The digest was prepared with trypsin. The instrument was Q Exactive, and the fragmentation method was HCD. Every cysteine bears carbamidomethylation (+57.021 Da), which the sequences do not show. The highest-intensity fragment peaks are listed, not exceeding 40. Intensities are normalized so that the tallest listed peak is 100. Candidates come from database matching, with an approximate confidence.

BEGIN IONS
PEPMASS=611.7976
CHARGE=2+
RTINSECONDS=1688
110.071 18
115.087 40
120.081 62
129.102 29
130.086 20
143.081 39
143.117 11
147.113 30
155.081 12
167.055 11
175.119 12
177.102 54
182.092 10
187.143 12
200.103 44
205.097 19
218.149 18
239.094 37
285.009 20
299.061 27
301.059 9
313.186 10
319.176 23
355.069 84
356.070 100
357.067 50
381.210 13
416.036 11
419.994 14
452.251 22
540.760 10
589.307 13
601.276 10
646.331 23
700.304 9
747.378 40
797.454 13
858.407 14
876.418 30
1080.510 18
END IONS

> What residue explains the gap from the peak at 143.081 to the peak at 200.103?
For a gap of 57.022, the match is glycine (G), with residue mass 57.021.

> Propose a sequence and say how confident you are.
AAGFETGHAYAK (99%)

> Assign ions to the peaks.
147.11 y1; 218.15 y2; 381.21 y3; 452.25 y4; 589.31 y5; 646.33 y6; 747.38 y7; 876.42 y8; 1080.51 y10; 540.76 y10²⁺; 143.08 b2; 200.10 b3; 129.10 y1-H2O; 130.09 y1-NH3; 858.41 y8-H2O; 182.09 b3-H2O; 115.09 a2; 177.10 internal GF-CO; 205.10 internal GF; 110.07 immonium H; 120.08 immonium F